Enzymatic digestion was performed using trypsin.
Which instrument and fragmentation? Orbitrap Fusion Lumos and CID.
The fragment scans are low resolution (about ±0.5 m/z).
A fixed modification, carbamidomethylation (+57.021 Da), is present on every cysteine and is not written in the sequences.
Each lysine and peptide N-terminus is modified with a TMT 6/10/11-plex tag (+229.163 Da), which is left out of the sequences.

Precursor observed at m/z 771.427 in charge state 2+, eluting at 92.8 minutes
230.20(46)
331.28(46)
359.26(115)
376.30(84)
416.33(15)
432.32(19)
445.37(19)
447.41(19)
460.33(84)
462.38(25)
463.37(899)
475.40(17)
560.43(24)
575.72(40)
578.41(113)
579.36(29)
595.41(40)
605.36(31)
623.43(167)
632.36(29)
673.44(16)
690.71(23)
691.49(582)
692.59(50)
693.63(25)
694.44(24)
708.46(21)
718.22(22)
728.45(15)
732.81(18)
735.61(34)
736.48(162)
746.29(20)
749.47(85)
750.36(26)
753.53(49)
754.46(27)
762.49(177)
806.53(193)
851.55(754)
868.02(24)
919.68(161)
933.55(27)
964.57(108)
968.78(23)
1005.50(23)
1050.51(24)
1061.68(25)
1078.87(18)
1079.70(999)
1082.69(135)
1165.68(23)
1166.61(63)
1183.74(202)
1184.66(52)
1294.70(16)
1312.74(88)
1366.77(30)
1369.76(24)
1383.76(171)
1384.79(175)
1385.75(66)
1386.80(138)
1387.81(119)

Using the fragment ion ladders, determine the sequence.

In neutral form, the 2+ precursor at m/z 771.427 has a mass of 1540.839 Da.

y ladder (C-terminus first), start = water + proton (19.018):
y1 376.30: +357.28 = K(+229.16)
y2 463.37: +87.07 = S
y3 578.41: +115.04 = D
y4 691.49: +113.08 = L/I
y5 806.53: +115.04 = D
y6 919.68: +113.15 = L/I
y7 1082.69: +163.01 = Y
y8 1183.74: +101.05 = T
MH+ exceeds the last y ion by 358.11, corresponding to E with the terminal +229.16

The b ladder begins at 1.007 (a proton) and is read from the N-terminus:
b1 359.26: +358.25 = E with the terminal +229.16
b2 460.33: +101.07 = T
b3 623.43: +163.10 = Y
b4 736.48: +113.05 = L/I
b5 851.55: +115.07 = D
b6 964.57: +113.02 = L/I
b7 1079.70: +115.13 = D
b8 1166.61: +86.91 = S
Delta mass, final b ion to full peptide (MH+ minus water): 357.23 = K(+229.16)

Assigned peptide ETYLDLDSK, theoretical mass 1540.839 Da. The steps do not tell L from I, so the letters chosen there are not shown by the ladders.

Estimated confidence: confident, 99%
Fragment annotation:
- 1079.70: b(7)
- 463.37: y(2)
- 851.55: b(5)
- 691.49: y(4)
- 1183.74: y(8)
- 806.53: y(5)
- 762.49: parent-H2O²⁺
- 623.43: b(3)
- 736.48: b(4)
- 919.68: y(6)
- 1082.69: y(7)
- 359.26: b(1)
- 578.41: y(3)
- 964.57: b(6)
- 376.30: y(1)
- 460.33: b(2)
- 1166.61: b(8)
- 1184.66: y(8) isotope
- 692.59: y(4) isotope
- 331.28: a(1)
- 595.41: a(3)
- 605.36: b(3)-H2O
- 579.36: y(3) isotope
- 1061.68: b(7)-H2O
- 560.43: y(3)-H2O
- 1165.68: y(8)-H2O
- 708.46: a(4)
- 432.32: a(2)
- 445.37: y(2)-H2O
- 673.44: y(4)-H2O